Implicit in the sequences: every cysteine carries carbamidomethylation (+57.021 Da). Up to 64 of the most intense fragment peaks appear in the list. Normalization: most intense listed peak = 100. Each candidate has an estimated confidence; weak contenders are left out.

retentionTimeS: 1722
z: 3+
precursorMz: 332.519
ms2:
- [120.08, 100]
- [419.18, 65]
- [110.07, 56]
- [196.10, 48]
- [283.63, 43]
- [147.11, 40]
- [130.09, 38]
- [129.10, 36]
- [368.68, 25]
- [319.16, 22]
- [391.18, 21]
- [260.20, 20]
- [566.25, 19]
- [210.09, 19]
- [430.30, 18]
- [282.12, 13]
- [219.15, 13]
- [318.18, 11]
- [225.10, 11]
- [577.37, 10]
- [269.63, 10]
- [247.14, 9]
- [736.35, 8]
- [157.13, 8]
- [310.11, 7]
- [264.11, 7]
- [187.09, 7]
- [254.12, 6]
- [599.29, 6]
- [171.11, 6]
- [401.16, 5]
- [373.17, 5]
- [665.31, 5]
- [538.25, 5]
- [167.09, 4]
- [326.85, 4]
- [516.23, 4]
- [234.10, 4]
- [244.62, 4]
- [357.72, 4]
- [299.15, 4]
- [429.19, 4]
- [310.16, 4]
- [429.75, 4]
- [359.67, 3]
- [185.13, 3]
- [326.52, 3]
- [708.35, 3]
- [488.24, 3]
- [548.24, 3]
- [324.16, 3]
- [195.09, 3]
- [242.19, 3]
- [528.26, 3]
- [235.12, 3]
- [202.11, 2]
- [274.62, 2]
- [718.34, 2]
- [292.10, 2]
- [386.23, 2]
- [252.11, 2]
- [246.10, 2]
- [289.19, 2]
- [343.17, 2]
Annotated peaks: 147.11 = y1 +K | 260.20 = y2 +L | 430.30 = y4 +VA | 577.37 = y5 +F | 289.19 = y5^2 | 357.72 = y6^2 +H | 386.23 = y7^2 +G | 429.75 = y8^2 +S | 225.10 = b2 +HS | 282.12 = b3 +G | 419.18 = b4 +H | 210.09 = b4^2 | 566.25 = b5 +F | 283.63 = b5^2 | 665.31 = b6 +V | 736.35 = b7 +A | 368.68 = b7^2 | 129.10 = y1-H2O | 130.09 = y1-NH3 | 242.19 = y2-H2O | 264.11 = b3-H2O | 401.16 = b4-H2O | 548.24 = b5-H2O | 274.62 = b5-H2O^2 | 324.16 = b6-H2O^2 | 718.34 = b7-H2O | 359.67 = b7-H2O^2 | 254.12 = a3 | 391.18 = a4 | 538.25 = a5 | 708.35 = a7 | 326.52 = parent-H2O^3 | 157.13 = int(AL-CO) | 167.09 = int(GH-CO) | 171.11 = int(VA) | 185.13 = int(AL) | 195.09 = int(GH) | 219.15 = int(FV-CO) | 247.14 = int(FV) | 318.18 = int(FVA) | 429.19 = int(SGHF) | 110.07 = imm. H | 120.08 = imm. F
Putative peptide: HSGHFVALK, 99%
PTMs: none
Elemental formula: C46H70N14O11
Calculated monoisotopic mass: 994.5348 Da
Explained intensity: 82%
Protein: Cyclin-dependent kinase 4 (CDK4, P11802)
Position in protein: 27-35
Organism: Homo sapiens
Neutral mass: 994.535 Da

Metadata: The sample was taken from Homo sapiens. Fragmentation technique: HCD.